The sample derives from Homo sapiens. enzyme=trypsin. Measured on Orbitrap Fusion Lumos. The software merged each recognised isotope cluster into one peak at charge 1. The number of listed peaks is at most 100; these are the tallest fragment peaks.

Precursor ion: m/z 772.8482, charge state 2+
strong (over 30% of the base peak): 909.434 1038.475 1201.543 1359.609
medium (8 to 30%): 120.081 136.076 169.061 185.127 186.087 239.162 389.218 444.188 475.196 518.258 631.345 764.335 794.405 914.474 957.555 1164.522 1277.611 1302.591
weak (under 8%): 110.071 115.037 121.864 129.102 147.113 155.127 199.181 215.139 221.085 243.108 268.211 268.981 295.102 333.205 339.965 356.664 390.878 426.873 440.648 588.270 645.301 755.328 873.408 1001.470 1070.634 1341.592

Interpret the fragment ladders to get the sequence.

Charge 2+ and m/z 772.8482 put the neutral mass of the precursor at 1543.682 Da.

For the y series, read from the C-terminus and start from water plus a proton (19.018):
y1 185.127: +166.109 = R(+10.01)
y3 389.218: +204.091 = perhaps F + G (order unknown)
y4 518.258: +129.040 = E
y5 631.345: +113.087 = L/I
y6 794.405: +163.060 = Y
y7 909.434: +115.029 = D
y8 1038.475: +129.041 = E
y9 1201.543: +163.068 = Y
y10 1302.591: +101.048 = T
y11 1359.609: +57.018 = G
Subtract the last y ion from the whole peptide (MH+): 185.08 = perhaps A + N, or G + Q (order unknown)

Here is the b series, read from the N-terminus and starting from a proton (1.007):
b2 186.087: +185.080 = perhaps A + N, or G + Q (order unknown)
b3 243.108: +57.021 = G

From these steps alone: [185.080 Da]GTYEDYLE[204.091 Da]R(+10.01). Leu and Ile weigh the same, so both are written L.

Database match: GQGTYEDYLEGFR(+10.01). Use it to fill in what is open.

GQ accounts for the 185.080 gap (calc. 185.080).
GF accounts for the 204.091 gap (calc. 204.090).
The peptide's calculated mass is 1543.682 Da.

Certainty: 0.99
Peak assignments: {"120.081": "immonium F", "136.076": "immonium Y", "169.061": "b2-NH3", "185.127": "y1", "186.087": "b2", "243.108": "b3", "389.218": "y3", "518.258": "y4", "631.345": "y5", "764.335": "p-NH3(2+)", "794.405": "y6", "909.434": "y7", "1038.475": "y8", "1201.543": "y9", "1302.591": "y10", "1341.592": "y11-H2O", "1359.609": "y11"}